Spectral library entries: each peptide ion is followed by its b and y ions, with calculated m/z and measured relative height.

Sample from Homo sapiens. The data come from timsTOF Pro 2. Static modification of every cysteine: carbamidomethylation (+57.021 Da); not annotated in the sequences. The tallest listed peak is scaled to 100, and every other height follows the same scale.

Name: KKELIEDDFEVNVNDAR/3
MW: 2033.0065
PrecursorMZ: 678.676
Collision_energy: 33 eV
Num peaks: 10
246.156 75 y2
428.742 100 b7^2+
475.226 97 y4
574.294 38 y5
624.311 56 b10^2+
688.337 72 y6
741.451 44 b6
780.401 16 b13^2+
787.406 67 y7
971.504 34 b8

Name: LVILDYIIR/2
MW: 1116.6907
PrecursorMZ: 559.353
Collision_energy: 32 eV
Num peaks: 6
401.287 11 y3
564.350 53 y4
679.377 100 y5
792.461 69 y6
905.545 23 y7
1004.614 24 y8

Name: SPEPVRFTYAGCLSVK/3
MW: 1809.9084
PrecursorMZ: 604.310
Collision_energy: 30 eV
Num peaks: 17
314.135 87 b3
332.178 12 y6^2+
333.213 25 y3
333.682 100 b6^2+
574.790 49 b10^2+
603.301 12 b11^2+
606.328 27 y5
651.337 82 y11^2+
663.349 55 y6
666.357 14 b6
700.871 38 y12^2+
734.387 13 y7
749.398 33 y13^2+
813.919 12 y14^2+
897.450 26 y8
1148.573 39 b10
1301.667 45 y11

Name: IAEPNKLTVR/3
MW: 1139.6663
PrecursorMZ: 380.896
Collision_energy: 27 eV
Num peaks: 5
375.235 38 y3
488.319 100 y4
616.414 54 y5
730.457 53 y6
827.510 30 y7

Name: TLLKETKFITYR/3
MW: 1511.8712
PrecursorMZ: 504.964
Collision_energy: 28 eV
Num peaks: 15
338.182 16 y2
439.230 29 y3
464.766 28 y7^2+
481.289 22 b8^2+
537.832 8 b9^2+
552.314 100 y4
585.361 59 b5
593.335 40 y9^2+
649.877 17 y10^2+
686.408 42 b6
699.382 15 y5
706.419 17 y11^2+
827.477 30 y6
928.525 52 y7
1057.568 30 y8

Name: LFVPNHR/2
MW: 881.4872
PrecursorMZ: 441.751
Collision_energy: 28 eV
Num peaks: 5
261.160 31 b2
426.221 14 y3
523.274 100 y4
622.342 22 y5
769.410 12 y6

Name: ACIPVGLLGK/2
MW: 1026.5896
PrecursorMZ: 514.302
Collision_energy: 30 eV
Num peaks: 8
232.075 15 b2
317.218 19 y3
345.159 5 b3
430.302 18 y4
487.324 16 y5
586.392 17 y6
683.445 100 y7
796.529 21 y8

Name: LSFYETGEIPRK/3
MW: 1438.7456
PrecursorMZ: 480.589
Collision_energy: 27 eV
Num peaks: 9
400.267 21 y3
400.735 96 y7^2+
513.351 50 y4
642.393 100 y5
663.838 38 y11^2+
699.415 94 y6
800.462 42 y7
929.505 56 y8
1092.568 48 y9

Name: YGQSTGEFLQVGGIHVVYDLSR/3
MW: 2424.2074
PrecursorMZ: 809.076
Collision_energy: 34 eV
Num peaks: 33
221.092 39 b2
349.151 44 b3
375.235 41 y3
436.183 69 b4
494.764 42 y8^2+
537.230 32 b5
579.817 20 y10^2+
594.252 8 b6
608.328 57 y11^2+
653.325 21 y5
657.862 48 y12^2+
721.891 43 y13^2+
723.294 18 b7
752.394 32 y6
778.433 18 y14^2+
851.462 41 y7
851.967 37 y15^2+
886.952 9 b17^2+
916.489 22 y16^2+
944.999 100 y17^2+
983.447 8 b9
988.521 8 y8
995.523 42 y18^2+
1039.039 64 y19^2+
1101.605 8 y9
1103.069 15 y20^2+
1111.505 18 b10
1131.579 67 y21^2+
1158.627 17 y10
1210.574 34 b11
1215.648 46 y11
1314.716 11 y12
1442.775 18 y13

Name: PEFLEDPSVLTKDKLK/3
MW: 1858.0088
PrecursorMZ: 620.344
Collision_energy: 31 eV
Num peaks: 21
366.734 70 y6^2+
374.171 62 b3
388.292 62 y3
487.255 16 b4
516.327 68 y9^2+
564.853 100 y10^2+
616.298 76 b5
622.366 83 y11^2+
686.888 81 y12^2+
731.325 92 b6
732.461 92 y6
743.430 38 y13^2+
800.417 57 b14^2+
816.964 54 y14^2+
845.545 36 y7
881.485 40 y15^2+
915.409 16 b8
1014.478 38 b9
1127.562 17 b10
1128.699 36 y10
1243.726 48 y11

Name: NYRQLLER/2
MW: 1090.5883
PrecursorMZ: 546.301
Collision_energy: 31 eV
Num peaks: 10
278.114 34 b2
304.162 48 y2
417.246 100 y3
434.215 38 b3
530.330 36 y4
562.273 16 b4
658.388 62 y5
675.357 18 b5
788.441 71 b6
917.484 20 b7

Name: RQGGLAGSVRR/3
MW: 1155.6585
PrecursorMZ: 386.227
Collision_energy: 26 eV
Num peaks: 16
285.167 7 b2
323.193 26 y6^2+
342.188 31 b3
364.196 22 b8^2+
399.210 96 b4
408.246 50 y8^2+
500.786 53 y10^2+
512.294 100 b5
517.320 13 y4
574.342 29 y5
583.331 12 b6
640.353 6 b7
645.379 6 y6
727.385 17 b8
826.453 22 b9
872.506 14 y9

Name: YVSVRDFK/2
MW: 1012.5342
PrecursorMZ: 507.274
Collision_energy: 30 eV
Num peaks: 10
263.139 18 b2
294.181 26 y2
409.208 7 y3
565.309 5 y4
605.341 16 b5
664.378 8 y5
720.367 31 b6
751.410 100 y6
850.478 30 y7
867.436 3 b7

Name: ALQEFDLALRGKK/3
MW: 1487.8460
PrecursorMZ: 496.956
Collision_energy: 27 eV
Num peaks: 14
336.729 99 y6^2+
393.271 56 y7^2+
442.230 14 b4
450.785 60 y8^2+
488.330 57 y4
524.319 62 y9^2+
588.840 100 y10^2+
601.414 86 y5
652.870 71 y11^2+
672.452 83 y6
785.536 58 y7
900.562 27 y8
1047.631 13 y9
1176.674 14 y10